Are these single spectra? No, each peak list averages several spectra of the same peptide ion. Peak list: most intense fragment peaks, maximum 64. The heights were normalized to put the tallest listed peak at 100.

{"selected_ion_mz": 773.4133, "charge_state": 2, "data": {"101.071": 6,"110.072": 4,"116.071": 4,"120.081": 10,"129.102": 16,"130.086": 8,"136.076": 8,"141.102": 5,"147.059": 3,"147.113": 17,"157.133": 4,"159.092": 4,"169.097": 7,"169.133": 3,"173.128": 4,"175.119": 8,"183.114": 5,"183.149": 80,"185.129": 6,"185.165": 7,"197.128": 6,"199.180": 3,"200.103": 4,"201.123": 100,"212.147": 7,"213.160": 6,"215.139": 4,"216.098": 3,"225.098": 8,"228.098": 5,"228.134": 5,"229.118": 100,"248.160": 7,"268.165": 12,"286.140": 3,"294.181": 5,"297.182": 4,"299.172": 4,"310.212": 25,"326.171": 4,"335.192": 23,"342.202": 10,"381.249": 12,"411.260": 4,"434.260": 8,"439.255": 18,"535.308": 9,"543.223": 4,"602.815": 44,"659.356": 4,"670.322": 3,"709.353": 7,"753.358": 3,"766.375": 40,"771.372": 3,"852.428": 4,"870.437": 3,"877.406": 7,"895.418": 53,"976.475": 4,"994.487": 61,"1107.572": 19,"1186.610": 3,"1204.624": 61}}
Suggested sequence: DLLPLVEGC[Propionamide]TVSTK [0.99]
PTMs: propionamide on C9 | Calculated mass: 1544.8120 Da | Bond coverage: 12 of 13 | Protein match: ATP-dependent protease ATPase subunit HslU (hslU, P0A6H5) | Protein positions: 280-293 | Stretches of unproven order: D1-L2
Assigned peaks:
* 129.102 = y1-H2O+
* 130.086 = y1-NH3+
* 147.113 = y1+
* 185.165 = int LV-CO
* 201.123 = a2+
* 213.160 = int LV
* 229.118 = b2+
* 248.160 = y2+
* 286.140 = int VEG
* 310.212 = int PLV
* 335.192 = y3+
* 342.202 = b3+
* 411.260 = a4+
* 434.260 = y4+
* 439.255 = b4+
* 535.308 = y5+
* 602.815 = y11++
* 659.356 = y12++
* 670.322 = int PLVEGC[Propionamide]
* 709.353 = y6+
* 766.375 = y7+
* 877.406 = y8-H2O+
* 895.418 = y8+
* 976.475 = y9-H2O+
* 994.487 = y9+
* 1107.572 = y10+
* 1186.610 = y11-H2O+
* 1204.624 = y11+

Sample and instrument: The specimen is from Escherichia coli. The method of fragmentation was HCD.